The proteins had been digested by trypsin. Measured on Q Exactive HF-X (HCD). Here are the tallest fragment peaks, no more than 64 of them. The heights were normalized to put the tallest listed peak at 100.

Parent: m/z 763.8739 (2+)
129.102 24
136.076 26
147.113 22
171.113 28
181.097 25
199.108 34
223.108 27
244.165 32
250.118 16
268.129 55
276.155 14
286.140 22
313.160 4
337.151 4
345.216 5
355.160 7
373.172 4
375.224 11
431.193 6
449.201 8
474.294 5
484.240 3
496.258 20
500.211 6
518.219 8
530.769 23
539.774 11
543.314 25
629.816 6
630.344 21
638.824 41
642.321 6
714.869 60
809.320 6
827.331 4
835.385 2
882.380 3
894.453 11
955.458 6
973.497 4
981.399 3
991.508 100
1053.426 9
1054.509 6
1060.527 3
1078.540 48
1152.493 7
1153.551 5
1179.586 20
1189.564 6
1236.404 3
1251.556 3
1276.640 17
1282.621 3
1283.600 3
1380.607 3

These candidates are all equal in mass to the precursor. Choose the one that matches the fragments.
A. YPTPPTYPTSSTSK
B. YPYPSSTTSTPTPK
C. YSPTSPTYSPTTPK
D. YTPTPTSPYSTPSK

Option: C; peptide: YSPTSPTYSPTTPK.

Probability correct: 99%
Marked peaks: 129.102 [y1-H2O+] | 136.076 [Imm-Y] | 147.113 [y1+] | 171.113 [int. PT-CO] | 181.097 [int. PT-H2O] | 199.108 [int. PT] | 223.108 [a2+] | 244.165 [y2+] | 268.129 [int. SPT-H2O] | 286.140 [int. SPT] | 345.216 [y3+] | 373.172 [int. SPTS] | 431.193 [b4-H2O+] | 449.201 [b4+] | 484.240 [int. PTSPT] | 496.258 [y9++] | 518.219 [b5-H2O+] | 530.769 [y10-H2O++] | 539.774 [y10++] | 543.314 [y5+] | 629.816 [y12-H2O++] | 630.344 [y6+] | 638.824 [y12++] | 894.453 [y8+] | 973.497 [y9-H2O+] | 991.508 [y9+] | 1060.527 [y10-H2O+] | 1078.540 [y10+] | 1179.586 [y11+] | 1276.640 [y12+]